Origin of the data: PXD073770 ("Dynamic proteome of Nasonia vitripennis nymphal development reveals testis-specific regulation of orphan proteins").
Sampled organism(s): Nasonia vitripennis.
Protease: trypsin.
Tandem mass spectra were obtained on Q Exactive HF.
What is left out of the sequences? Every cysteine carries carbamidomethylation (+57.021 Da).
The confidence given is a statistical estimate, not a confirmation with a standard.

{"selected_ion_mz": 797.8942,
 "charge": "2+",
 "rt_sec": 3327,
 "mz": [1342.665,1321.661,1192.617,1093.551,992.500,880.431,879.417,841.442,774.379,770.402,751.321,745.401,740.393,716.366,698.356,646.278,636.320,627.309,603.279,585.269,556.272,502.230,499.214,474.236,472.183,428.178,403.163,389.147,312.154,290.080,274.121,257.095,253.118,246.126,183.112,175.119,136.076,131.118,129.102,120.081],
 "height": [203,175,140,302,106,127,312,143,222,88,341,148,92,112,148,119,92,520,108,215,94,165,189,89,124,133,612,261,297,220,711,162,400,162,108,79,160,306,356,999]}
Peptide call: ICEVTIKPTNDAFS
Assignment confidence: confident, 99%
Could also be: n/a
PTMs: only the fixed ones | Chemical formula: C69H111N17O24S | Matched intensity: 73% | Bond coverage: 8 of 13 | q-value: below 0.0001 | Order not fixed by the main ion series: I1-C2, P8-D11, F13-S14
Ion assignments:
253.118 y2
751.321 y7
879.417 y8
992.500 y9
1093.551 y10
1192.617 y11
1321.661 y12
274.121 b2
403.163 b3
502.230 b4
603.279 b5
716.366 b6
636.320 b11²⁺
1342.665 b12
585.269 b5-H2O
698.356 b6-H2O
627.309 b11-H2O²⁺
246.126 a2
474.236 a4
290.080 internal-CE
389.147 internal-CEV
428.178 internal-PTND
499.214 internal-PTNDA
646.278 internal-PTNDAF
120.081 imm(F)